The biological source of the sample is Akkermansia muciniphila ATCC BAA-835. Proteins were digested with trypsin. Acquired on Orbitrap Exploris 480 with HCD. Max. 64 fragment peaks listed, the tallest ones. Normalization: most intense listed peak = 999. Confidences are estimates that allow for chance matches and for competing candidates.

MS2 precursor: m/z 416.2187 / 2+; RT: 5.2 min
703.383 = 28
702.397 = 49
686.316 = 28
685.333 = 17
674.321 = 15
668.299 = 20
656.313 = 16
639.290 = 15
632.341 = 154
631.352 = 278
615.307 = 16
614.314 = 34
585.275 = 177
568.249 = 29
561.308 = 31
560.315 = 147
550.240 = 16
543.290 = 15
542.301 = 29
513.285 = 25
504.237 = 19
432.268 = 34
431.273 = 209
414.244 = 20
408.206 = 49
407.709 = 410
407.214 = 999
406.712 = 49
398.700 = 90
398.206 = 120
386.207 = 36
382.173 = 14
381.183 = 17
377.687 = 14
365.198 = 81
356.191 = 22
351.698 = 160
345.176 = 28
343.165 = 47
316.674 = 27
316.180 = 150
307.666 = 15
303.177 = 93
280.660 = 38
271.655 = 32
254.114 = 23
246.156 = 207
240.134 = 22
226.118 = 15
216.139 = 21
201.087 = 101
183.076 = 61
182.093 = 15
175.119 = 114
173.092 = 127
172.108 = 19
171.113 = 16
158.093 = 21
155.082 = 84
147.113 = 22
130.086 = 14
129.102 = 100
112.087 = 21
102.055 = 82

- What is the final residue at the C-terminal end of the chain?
  R = arginine.

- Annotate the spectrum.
  175.119 → y1
303.177 → y2
431.273 → y3
560.315 → y4
280.660 → y4^2+
631.352 → y5
316.180 → y5^2+
351.698 → y6^2+
201.087 → b2
158.093 → y1-17
414.244 → y3-17
542.301 → y4-18
543.290 → y4-17
271.655 → y4-18^2+
307.666 → y5-17^2+
183.076 → b2-18
254.114 → b3-18
102.055 → a1
173.092 → a2
407.214 → p-18^2+
407.709 → p-17^2+
112.087 → Imm-R-17

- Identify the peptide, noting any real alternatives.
  EAAEKQR, 99%

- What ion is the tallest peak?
  The signal at m/z 407.214 corresponds to p-18^2+, namely the whole peptide after loss of water.